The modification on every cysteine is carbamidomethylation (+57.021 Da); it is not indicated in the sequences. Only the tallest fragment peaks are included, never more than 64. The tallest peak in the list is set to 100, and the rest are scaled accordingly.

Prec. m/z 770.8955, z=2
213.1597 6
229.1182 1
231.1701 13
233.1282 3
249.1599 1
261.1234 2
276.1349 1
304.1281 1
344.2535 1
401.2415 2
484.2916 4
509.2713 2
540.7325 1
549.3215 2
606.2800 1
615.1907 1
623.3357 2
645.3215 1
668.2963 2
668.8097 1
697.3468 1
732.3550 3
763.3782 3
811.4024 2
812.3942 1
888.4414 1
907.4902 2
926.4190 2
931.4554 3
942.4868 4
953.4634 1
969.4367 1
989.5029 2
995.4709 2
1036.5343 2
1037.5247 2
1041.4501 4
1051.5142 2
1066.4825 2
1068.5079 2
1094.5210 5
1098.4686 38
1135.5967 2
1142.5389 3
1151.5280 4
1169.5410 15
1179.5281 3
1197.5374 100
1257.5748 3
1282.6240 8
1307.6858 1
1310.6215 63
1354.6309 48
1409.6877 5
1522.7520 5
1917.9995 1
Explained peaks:
231.1701: y2
344.2535: y3
484.2916: b4
926.4190: b8
1041.4501: b9
1098.4686: b10
1197.5374: b11
1310.6215: b12
1409.6877: b13
213.1597: y2-H2O
540.7325: b10-H2O(2+)
1179.5281: b11-H2O
1169.5410: a11
1282.6240: a12
229.1182: internal VE
615.1907: internal PDDDDG
Possible sequences:
- VRVEPDDDDGVIVL | confident
Modifications: none | Theoretical neutral mass: 1539.7781 Da | Bonds covered: 7 of 13 | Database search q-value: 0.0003 | From protein: SUMO-activating enzyme subunit (NEMVEDRAFT_v1g161397, A7RPW5) | Position in protein: 611-624 | Species: Nematostella vectensis | Stretches of unproven order: V1-E4, P5-D8

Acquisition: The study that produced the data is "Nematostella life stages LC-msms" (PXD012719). This one is from Nematostella vectensis. The protease here was trypsin. The peptides were measured on Q Exactive. The software merged each recognised isotope cluster into one peak at charge 1.